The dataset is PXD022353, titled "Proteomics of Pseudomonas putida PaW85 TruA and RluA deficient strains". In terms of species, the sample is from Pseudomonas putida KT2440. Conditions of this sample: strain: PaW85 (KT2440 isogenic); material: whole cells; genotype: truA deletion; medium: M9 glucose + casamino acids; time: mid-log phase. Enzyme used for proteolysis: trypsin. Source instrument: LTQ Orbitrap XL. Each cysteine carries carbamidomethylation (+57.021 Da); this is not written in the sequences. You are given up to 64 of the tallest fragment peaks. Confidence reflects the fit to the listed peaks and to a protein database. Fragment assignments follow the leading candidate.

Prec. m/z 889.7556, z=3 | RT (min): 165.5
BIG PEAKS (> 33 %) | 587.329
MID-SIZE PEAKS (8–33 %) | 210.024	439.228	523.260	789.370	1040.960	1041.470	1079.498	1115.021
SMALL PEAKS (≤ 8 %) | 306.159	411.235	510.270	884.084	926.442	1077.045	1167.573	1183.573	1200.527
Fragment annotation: y5 (587.329), y8 (926.442), y10 (1167.573), y18++ (1079.498), y19++ (1115.021), y20++ (1183.573), y20+++ (789.370), b4 (439.228), b5 (510.270), b18++ (1040.960), a4 (411.235), precursor-NH3+++ (884.084), b18++ iso1 (1041.470)
Potential peptides:
#1 TSLHADEAFLDHYQLSHDPFAPR (0.90)
Calculated monoisotopic mass: 2666.2514 Da | Mass error: -2.4 ppm | Matched intensity: 88% | Bond coverage: 6 of 22 | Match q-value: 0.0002 | Source protein: SPOR domain-containing protein (PP_5077, Q88CV3) | Neutral mass: 2666.245 Da | Residues the ladder does not order: T1-L3, D6-Y13, Q14-L15, S16-D18, P19-R23